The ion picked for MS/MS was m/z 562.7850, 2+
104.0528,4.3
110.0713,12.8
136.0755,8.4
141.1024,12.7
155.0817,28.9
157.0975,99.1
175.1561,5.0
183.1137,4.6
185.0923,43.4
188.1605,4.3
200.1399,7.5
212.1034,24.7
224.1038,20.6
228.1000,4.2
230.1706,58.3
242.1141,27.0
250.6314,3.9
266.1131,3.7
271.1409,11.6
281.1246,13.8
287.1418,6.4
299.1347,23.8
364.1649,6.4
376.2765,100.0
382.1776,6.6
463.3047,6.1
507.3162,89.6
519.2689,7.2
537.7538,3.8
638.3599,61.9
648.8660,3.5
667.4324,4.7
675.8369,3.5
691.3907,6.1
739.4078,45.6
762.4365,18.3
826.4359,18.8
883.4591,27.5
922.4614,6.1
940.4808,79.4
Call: SPGGSTMMK[TMT6plex], probability 99%
Modifications: a TMT 6/10/11-plex tag on K9
Formula: C43[13C]4H82N11[15N]O15S2
Matched intensity: 86%
Bond coverage: 8 of 8
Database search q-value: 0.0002
Organism: Mus musculus
What each peak is:
* 376.28 = y1
* 507.32 = y2
* 638.36 = y3
* 739.41 = y4
* 826.44 = y5
* 883.46 = y6
* 940.48 = y7
* 519.27 = y8²⁺
* 185.09 = b2
* 242.11 = b3
* 299.13 = b4
* 922.46 = y7-H2O
* 224.10 = b3-H2O
* 281.12 = b4-H2O
* 157.10 = a2
* 271.14 = a4
* 155.08 = int. PG
* 212.10 = int. PGG
* 104.05 = immonium M
* 230.17 = cleaved tag

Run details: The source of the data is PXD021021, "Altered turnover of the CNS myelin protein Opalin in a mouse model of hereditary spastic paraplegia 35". The sample was taken from Mus musculus. Experimental condition: material: brain myelin; mixed conditions: wild type and FA2H knockout at 6, 13 and 17 months. The protease here was trypsin. The spectra were recorded on LTQ Orbitrap Velos. The software merged each recognised isotope cluster into one peak at charge 1.